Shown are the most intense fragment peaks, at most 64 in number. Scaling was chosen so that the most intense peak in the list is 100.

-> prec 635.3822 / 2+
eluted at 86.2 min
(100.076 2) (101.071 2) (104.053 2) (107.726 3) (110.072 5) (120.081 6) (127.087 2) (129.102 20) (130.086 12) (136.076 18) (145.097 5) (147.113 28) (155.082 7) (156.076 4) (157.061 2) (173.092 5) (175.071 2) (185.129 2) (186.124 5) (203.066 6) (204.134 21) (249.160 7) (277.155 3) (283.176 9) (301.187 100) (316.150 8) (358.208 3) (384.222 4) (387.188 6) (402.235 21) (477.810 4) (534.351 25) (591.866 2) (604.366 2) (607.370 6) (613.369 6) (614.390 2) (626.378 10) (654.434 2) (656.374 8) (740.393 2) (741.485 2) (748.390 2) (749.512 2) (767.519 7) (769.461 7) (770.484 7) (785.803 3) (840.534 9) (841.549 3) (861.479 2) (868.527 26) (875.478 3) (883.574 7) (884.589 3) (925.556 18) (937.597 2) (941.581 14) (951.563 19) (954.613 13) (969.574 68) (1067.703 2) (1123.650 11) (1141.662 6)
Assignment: SDIALRIVTPGK, 0.99
Mods: none
Elemental formula: C56H100N16O17
Calculated mass: 1268.7452 Da
Matched intensity: 78%
Cleavages seen: 11 of 11
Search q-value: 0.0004
From protein: Fructose-bisphosphate aldolase C (Aldoc, P05063)
Annotated peaks:
(100.076 2)(?) (101.071 2)(?) (104.053 2)(?) (107.726 3)(?) (110.072 5)(?) (120.081 6)(?) (127.087 2)(int(PG-CO)) (129.102 20)(y1-H2O) (130.086 12)(y1-NH3) (136.076 18)(?) (145.097 5)(?) (147.113 28)(y1) (155.082 7)(int(PG)) (156.076 4)(?) (157.061 2)(?) (173.092 5)(?) (175.071 2)(a2) (185.129 2)(int(IA)) (186.124 5)(y2-H2O) (203.066 6)(b2) (204.134 21)(y2) (249.160 7)(?) (277.155 3)(?) (283.176 9)(y3-H2O) (301.187 100)(y3) (316.150 8)(b3) (358.208 3)(?) (384.222 4)(y4-H2O) (387.188 6)(b4) (402.235 21)(y4) (477.810 4)(y9²⁺) (534.351 25)(y10²⁺) (591.866 2)(y11²⁺) (604.366 2)(?) (607.370 6)(?) (613.369 6)(?) (614.390 2)(y6) (626.378 10)(p-H2O²⁺) (654.434 2)(?) (656.374 8)(b6) (740.393 2)(?) (741.485 2)(?) (748.390 2)(?) (749.512 2)(?) (767.519 7)(?) (769.461 7)(b7) (770.484 7)(y7) (785.803 3)(?) (840.534 9)(a8) (841.549 3)(?) (861.479 2)(?) (868.527 26)(b8) (875.478 3)(?) (883.574 7)(y8) (884.589 3)(?) (925.556 18)(?) (937.597 2)(?) (941.581 14)(a9) (951.563 19)(b9-H2O) (954.613 13)(y9) (969.574 68)(b9) (1067.703 2)(y10) (1123.650 11)(b11) (1141.662 6)(?)

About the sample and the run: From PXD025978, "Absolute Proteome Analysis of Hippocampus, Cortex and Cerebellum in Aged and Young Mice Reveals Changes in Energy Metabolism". organism=Mus musculus. Brain regions lysed in SDS; MED FASP digestion with LysC then trypsin without cysteine alkylation; LC-MS/MS on Q Exactive HF; MaxQuant analysis with total protein approach quantification. Conditions of this sample: strain: C57BL/10J; extract: SDS lysate, MED FASP LysC and trypsin digest. Protein digestion was performed with trypsin. The instrument in this experiment was Q Exactive HF; ions were fragmented by HCD.